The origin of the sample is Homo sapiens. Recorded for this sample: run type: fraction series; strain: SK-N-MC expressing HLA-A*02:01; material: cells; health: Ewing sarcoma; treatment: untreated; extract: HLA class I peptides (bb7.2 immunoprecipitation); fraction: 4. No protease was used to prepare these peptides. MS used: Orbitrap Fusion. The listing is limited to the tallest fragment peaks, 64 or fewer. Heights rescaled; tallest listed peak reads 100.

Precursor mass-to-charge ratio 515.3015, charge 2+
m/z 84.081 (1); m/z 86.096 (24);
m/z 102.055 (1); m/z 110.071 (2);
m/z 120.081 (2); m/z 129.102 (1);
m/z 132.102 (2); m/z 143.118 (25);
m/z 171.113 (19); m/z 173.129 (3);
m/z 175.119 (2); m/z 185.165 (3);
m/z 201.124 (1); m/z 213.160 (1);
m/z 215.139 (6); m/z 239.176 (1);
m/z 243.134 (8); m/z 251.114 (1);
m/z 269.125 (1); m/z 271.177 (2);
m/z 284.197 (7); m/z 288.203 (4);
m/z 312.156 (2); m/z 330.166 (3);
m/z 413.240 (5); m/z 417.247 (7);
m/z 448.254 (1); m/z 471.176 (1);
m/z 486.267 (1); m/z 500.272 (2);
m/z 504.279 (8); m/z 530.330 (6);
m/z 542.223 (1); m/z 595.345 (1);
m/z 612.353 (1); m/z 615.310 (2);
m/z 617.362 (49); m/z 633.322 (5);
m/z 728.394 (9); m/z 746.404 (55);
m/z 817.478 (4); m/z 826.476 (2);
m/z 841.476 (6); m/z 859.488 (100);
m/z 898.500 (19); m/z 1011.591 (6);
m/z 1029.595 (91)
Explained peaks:
y1 132.102
y2 288.203
y3 417.247
y4 530.330
y5 617.362
y6 746.404
y7 859.488
b2 171.113
b3 284.197
b4 413.240
b5 500.272
b8 898.500
y2-NH3 271.177
y6-H2O 728.394
y7-H2O 841.476
b6-H2O 595.345
a2 143.118
precursor 1029.595
internal SI-CO 173.129
internal VL-CO 185.165
internal SI 201.124
internal VL 213.160
internal LE-CO 215.139
internal LE 243.134
internal LES-H2O 312.156
internal LES 330.166
internal SIER 486.267
Imm-L/I 86.096
Imm-E 102.055
Candidate peptides:
1. AVLESIERL (prob. 0.99)
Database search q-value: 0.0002; Species: Homo sapiens